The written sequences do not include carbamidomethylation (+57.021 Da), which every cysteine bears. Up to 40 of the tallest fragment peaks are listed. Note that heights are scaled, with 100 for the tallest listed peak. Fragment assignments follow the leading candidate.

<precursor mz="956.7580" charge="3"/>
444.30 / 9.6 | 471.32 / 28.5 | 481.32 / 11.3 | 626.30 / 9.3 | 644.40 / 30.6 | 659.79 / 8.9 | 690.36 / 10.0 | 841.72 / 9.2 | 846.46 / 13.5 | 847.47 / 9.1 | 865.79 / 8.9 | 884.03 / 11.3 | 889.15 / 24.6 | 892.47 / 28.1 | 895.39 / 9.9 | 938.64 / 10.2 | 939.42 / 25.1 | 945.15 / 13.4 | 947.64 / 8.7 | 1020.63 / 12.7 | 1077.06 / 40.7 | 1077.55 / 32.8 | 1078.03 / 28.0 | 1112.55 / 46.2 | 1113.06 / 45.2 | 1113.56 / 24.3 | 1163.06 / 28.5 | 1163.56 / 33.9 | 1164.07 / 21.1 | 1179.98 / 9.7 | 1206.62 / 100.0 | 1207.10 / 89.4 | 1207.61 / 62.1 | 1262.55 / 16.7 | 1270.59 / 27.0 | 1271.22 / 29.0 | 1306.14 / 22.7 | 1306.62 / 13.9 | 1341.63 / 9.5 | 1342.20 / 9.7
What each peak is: 659.79: y12++, 846.46: y16++, 1077.06: y20++, 1112.55: y21++ +A, 1163.06: y22++ +T, 1206.62: y23++ +S, 1270.59: y24++ +Q, 1306.14: y25++ +A, 1341.63: y26++ +A, 444.30: y4-NH3+
Likeliest peptide: AN[+0.9840]AAQSTADQAM[+15.9949]STANSANQKAEEANEK, unlikely, 25%; else ANAAQSTADQ[+0.9840]AM[+15.9949]STANSANQKAEEANEK, unlikely, 25%; else ANAAQSTADQAM[+15.9949]STAN[+0.9840]SANQKAEEANEK, unlikely, 10%; else ANAAQSTADQAM[+15.9949]STANSANQKAEEANEK with an M+1 precursor, unlikely, 10%
Neutral mass: 2867.252 Da

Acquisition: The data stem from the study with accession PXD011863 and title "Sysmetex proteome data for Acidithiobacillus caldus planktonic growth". The sample under study is from Acidithiobacillus caldus. Part of a biomining project studying planktonic and mineral-attached (biofilm) cells of acidophilic bacteria during chalcopyrite bioleaching, alone or in combinations and inoculation orders. This dataset holds proteomes of planktonic Acidithiobacillus caldus cells. Digest: trypsin. Measured on LTQ Orbitrap Elite. The fragment scans are low resolution (about ±0.5 m/z).